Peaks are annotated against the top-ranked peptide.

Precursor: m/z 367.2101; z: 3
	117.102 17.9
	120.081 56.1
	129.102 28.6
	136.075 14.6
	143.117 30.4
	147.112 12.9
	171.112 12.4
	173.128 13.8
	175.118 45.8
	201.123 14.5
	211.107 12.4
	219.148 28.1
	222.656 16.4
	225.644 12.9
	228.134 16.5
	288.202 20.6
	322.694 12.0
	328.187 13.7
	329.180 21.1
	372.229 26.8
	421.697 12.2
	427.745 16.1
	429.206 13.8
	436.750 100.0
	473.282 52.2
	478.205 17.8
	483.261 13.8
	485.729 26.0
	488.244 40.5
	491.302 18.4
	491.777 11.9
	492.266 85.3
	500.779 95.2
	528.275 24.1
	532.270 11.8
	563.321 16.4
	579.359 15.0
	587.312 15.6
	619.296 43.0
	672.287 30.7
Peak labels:
* 175.118 = y1+
* 429.206 = b4+
* 473.282 = y4+
* 528.275 = b5+
First choice: KADNVVNIAR, 90%; alternatively VQEVAELRR, 5%
Precursor error: -5.5 ppm; Bond coverage: 4 of 9; Precursor neutral mass: 1098.608 Da

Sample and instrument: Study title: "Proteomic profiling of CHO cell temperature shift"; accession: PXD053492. Sample: Cricetulus griseus. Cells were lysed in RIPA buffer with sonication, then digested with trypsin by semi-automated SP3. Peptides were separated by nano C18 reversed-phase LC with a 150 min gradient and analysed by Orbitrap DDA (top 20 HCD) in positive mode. Experimental condition: strain: CHO-K1 (monoclonal antibody producing); material: cells; medium: SFM-II; treatment: 37 °C (no shift). The protein sample was treated with trypsin for digestion. Acquisition: HCD on Orbitrap Eclipse.